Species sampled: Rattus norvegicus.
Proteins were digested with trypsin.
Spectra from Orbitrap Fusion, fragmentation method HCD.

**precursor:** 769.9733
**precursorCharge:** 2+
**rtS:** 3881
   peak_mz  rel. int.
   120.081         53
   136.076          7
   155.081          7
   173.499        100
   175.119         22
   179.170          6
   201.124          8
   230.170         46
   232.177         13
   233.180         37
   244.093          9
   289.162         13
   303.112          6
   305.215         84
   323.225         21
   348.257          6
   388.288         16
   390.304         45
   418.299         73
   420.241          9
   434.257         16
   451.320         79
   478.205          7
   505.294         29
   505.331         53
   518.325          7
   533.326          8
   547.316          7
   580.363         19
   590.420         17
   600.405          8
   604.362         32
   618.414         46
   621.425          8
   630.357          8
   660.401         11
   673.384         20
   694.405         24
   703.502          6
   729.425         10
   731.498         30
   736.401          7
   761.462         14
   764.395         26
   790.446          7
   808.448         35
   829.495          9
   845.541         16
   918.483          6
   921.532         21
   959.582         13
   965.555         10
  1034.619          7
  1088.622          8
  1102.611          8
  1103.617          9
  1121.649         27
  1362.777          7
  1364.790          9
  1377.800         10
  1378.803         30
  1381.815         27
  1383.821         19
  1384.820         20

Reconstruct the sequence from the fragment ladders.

Precursor m/z 769.9733 at 2+ works out to 1537.932 Da neutral mass.

y ions, from the C-terminus, starting at water plus a proton (19.018):
y1 451.320: +432.302 = K(+304.21)
y2 580.363: +129.043 = E
y3 694.405: +114.042 = N
y4 808.448: +114.043 = N
y5 921.532: +113.084 = L/I
y6 1034.619: +113.087 = L/I
y7 1121.649: +87.030 = S
Difference between MH+ and the last y ion: 417.29 = L/I with the terminal +304.21

Stepping through the b ions from the N-terminus, beginning from a proton (1.007):
b1 418.299: +417.292 = L/I with the terminal +304.21
b2 505.331: +87.032 = S
b3 618.414: +113.083 = L/I
b4 731.498: +113.084 = L/I
b5 845.541: +114.043 = N
b6 959.582: +114.041 = N
b7 1088.622: +129.040 = E
MH+ minus water minus the last b ion: 432.31 = K(+304.21)

matched_peptide = (tmtpro)-ISLLNNEK(tmtpro); calculated_mass = 1537.932 Da. The ladders do not distinguish L from I.

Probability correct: 0.99
Annotated peaks:
- int(SL), 201.124
- int(NE), 244.093
- tag ion, 305.215
- a_1, 390.304
- b_1, 418.299
- y_1, 451.320
- b_2, 505.331
- y_2, 580.363
- a_3, 590.420
- b_3-H2O, 600.405
- b_3, 618.414
- y_3, 694.405
- a_4, 703.502
- b_4, 731.498
- precursor-NH3++, 761.462
- y_4, 808.448
- b_5, 845.541
- y_5, 921.532
- b_6, 959.582
- y_6, 1034.619
- b_7, 1088.622
- y_7, 1121.649